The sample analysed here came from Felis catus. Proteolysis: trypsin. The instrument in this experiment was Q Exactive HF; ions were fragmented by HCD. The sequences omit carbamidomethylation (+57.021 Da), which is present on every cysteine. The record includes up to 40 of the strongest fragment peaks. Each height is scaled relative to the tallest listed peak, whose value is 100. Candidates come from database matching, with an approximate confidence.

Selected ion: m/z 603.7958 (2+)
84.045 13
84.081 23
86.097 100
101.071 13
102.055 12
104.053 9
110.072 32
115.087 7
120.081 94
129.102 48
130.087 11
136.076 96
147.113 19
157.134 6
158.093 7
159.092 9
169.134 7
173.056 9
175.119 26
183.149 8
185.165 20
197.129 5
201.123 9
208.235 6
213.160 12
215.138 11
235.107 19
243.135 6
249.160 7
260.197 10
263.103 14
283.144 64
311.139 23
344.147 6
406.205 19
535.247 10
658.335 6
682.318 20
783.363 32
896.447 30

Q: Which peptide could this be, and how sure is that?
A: FYLTFEGSSR - very strong, 99%

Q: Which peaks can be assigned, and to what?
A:
- 175.119: y_1
- 406.205: y_4
- 535.247: y_5
- 682.318: y_6
- 783.363: y_7
- 896.447: y_8
- 311.139: b_2
- 158.093: y_1-NH3
- 283.144: a_2
- 197.129: int. LT-H2O
- 215.138: int. LT
- 84.045: imm. E-H2O
- 86.097: imm. L/I
- 102.055: imm. E
- 120.081: imm. F
- 136.076: imm. Y

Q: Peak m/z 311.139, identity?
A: For m/z 311.139, the assignment is b_2: the first 2 residues (FY), charge 1+.

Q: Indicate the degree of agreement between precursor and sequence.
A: The calculated m/z is 603.7931, so the error is +4.4 ppm.